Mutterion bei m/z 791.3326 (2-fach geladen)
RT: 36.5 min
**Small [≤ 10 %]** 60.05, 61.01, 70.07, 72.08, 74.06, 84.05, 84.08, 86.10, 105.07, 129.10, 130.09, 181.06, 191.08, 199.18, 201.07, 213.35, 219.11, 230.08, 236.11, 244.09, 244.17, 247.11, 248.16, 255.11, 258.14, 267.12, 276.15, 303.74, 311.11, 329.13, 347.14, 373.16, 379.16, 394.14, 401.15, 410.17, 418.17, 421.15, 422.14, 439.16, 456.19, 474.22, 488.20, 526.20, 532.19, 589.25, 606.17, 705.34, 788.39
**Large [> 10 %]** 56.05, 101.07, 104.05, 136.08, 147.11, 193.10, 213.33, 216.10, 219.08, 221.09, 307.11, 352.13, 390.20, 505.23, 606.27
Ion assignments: 147.11 y1+; 276.15 y2+; 390.20 y3+; 505.23 y4+; 606.27 y5+; 705.34 y6+; 221.09 b2+; 352.13 b3+; 439.16 b4+; 129.10 y1-H2O+; 130.09 y1-NH3+; 258.14 y2-H2O+; 488.20 y4-NH3+; 589.25 y5-NH3+; 421.15 b4-H2O+; 193.10 a2+; 191.08 int(MS-CO); 201.07 int(MS-H2O); 216.10 int(SQ); 219.08 int(MS); 219.11 int(M(ox)V-CO); 244.09 int(NE); 247.11 int(M(ox)V); 311.11 int(YM(ox)); 329.13 int(MSQ-H2O); 347.14 int(MSQ); 379.16 int(SQY); 410.17 int(YM(ox)V); 526.20 int(SQYM(ox)); 60.05 immonium S; 72.08 immonium V; 74.06 immonium T; 84.05 immonium E-H2O; 84.08 immonium K-NH3; 101.07 immonium Q; 104.05 immonium M; 136.08 immonium Y
Proposed sequence: GYMSQYM(ox)VTDNEK
Confidence: 99%
Competing matches: none
Modifications: oxidation on M7 | Elemental formula: C66H100N16O25S2 | Theoretical neutral mass: 1580.6487 Da | Precursor mass error: +1.2 ppm | Matched intensity: 80% | Bond coverage: 9 of 12 | Source protein: Chaperonin GroEL (groEL, A0A3F3GZF0) | Location: 196-208 | Taxon: Fructobacillus tropaeoli | Neutral mass: 1580.651 Da

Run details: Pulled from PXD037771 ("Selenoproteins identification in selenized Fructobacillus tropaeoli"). organism=Fructobacillus tropaeoli. Experimental condition: strain: CRL 2034; material: cell-free extract; medium: MRSf; time: 24 h growth; extract: size-exclusion chromatography selenium peak fraction, trypsin digest. For digestion, trypsin was used. Acquired on Q Exactive HF with HCD.